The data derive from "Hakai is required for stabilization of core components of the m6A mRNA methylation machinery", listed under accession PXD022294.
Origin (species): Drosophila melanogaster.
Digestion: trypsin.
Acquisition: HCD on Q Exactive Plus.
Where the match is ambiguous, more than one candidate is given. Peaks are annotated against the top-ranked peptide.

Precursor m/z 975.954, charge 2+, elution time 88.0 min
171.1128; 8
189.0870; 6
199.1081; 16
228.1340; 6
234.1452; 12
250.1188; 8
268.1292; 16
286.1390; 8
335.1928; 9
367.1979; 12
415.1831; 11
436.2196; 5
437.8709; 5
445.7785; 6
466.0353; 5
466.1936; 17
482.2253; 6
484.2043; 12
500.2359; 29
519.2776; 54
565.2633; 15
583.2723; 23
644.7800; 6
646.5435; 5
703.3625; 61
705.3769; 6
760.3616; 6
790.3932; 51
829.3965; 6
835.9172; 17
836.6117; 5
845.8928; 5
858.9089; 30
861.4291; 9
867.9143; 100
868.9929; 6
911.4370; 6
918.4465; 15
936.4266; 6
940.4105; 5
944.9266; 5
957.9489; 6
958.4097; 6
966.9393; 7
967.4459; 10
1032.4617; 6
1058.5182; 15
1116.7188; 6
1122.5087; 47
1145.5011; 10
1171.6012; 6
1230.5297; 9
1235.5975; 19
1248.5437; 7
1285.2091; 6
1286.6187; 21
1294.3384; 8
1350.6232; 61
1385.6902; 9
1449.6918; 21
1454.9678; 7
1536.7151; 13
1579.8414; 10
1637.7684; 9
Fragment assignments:
* 867.9143 = y18++
* 703.3625 = y7+
* 1350.6232 = y14+
* 519.2776 = y5+
* 790.3932 = y8+
* 1122.5087 = y12+
* 858.9089 = y18-H2O++
* 500.2359 = int. PTSVD
* 583.2723 = b6-H2O+
* 1449.6918 = y15+
* 1286.6187 = y14-CH4SO+
* 1235.5975 = y13+
* 835.9172 = y18-CH4SO++
* 199.1081 = int. TP
* 918.4465 = y10+
* 1058.5182 = y12-CH4SO+
* 1536.7151 = y16+
* 484.2043 = b5-H2O+
* 234.1452 = y2+
* 415.1831 = b4+
* 967.4459 = p-NH3++
* 335.1928 = y3+
* 1637.7684 = y17+
* 1385.6902 = y15-CH4SO+
* 1230.5297 = b13-H2O+
* 861.4291 = y9+
* 171.1128 = int. TP-CO
* 286.1390 = a3+
* 1248.5437 = b13+
* 966.9393 = p-H2O++
* 1171.6012 = y13-CH4SO+
* 829.3965 = b8+
* 189.0870 = a2+
Peptide matches:
* DTPTSVDLM[Oxidation]GGASPSPSTSK, 0.99
Modified residues: oxidation on M9; Elemental formula: C79H131N21O34S; Calculated monoisotopic mass: 1949.8888 Da; Bond coverage: 14 of 19; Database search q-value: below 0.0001; From protein: Liquid facets-Related, isoform D (lqfR, Q8IN05); Residues: 322-341; Species: Drosophila melanogaster; Order not shown by the fragments: D1-T2, M9-G10, P14-S15, P16-S17, S19-K20